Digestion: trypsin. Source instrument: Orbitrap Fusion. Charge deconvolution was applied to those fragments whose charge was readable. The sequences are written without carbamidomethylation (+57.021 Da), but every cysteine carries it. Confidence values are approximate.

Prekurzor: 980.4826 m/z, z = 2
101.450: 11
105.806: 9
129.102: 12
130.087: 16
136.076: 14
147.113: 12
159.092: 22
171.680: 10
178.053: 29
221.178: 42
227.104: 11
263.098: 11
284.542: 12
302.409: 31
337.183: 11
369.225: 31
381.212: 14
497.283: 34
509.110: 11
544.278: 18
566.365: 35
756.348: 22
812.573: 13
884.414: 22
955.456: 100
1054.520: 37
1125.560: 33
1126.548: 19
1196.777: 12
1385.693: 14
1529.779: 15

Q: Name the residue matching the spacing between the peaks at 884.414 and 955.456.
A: Taking the difference yields 71.042, in agreement with alanine (A), residue mass 71.037.

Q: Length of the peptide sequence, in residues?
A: Residues: 19.

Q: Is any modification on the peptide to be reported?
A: No, none to report.

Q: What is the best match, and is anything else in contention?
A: ELGMGSFLAVAQGSDQPPR 0.99

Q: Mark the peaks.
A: 955.456 [y9], 1054.520 [y10], 497.283 [y4], 1125.560 [y11], 369.225 [y3], 884.414 [y8], 756.348 [y7], 1529.779 [y15], 1385.693 [y13]

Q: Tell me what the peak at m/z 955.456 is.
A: m/z 955.456 = y9; the last 9 residues (AQGSDQPPR), charge 1+.

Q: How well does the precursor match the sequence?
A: By calculation the m/z is 980.4833, which means an error of -0.7 ppm.

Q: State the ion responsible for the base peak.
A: Ion y9 is the peak at m/z 955.456: the last 9 residues (AQGSDQPPR), charge 1+.